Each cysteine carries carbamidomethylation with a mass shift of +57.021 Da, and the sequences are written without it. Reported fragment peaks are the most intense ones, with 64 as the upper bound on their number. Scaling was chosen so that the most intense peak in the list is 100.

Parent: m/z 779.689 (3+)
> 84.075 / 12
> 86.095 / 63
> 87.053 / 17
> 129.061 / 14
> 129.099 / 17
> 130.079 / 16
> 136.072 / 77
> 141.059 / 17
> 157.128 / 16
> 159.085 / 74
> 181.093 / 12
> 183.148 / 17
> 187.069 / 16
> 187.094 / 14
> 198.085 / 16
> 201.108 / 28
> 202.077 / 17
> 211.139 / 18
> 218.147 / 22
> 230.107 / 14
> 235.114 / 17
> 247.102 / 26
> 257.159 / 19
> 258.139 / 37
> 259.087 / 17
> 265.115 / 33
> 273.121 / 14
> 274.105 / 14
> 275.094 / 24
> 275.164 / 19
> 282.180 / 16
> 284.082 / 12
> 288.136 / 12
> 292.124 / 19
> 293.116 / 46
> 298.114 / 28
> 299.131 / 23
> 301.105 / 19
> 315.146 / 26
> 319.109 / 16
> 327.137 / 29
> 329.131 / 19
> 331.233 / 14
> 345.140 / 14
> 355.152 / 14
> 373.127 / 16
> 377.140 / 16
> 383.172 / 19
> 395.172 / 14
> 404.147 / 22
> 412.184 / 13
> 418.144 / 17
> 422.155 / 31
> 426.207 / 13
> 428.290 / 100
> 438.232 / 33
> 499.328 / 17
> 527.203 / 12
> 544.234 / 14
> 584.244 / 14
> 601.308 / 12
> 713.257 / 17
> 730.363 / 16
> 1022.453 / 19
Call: GEWQNDVGSASAIYEEYYQK [90%]
Mods: none
Molecular formula: C104H145N25O37
Precursor neutral mass: 2336.045 Da
Explained peaks:
275.164: y2
438.232: y3
601.308: y4
730.363: y5
1022.453: y7
187.069: b2
129.099: y1-H2O
257.159: y2-H2O
258.139: y2-NH3
355.152: b3-H2O
713.257: b6-NH3
86.095: Imm-L/I
87.053: Imm-N

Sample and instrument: Protein cleavage by trypsin.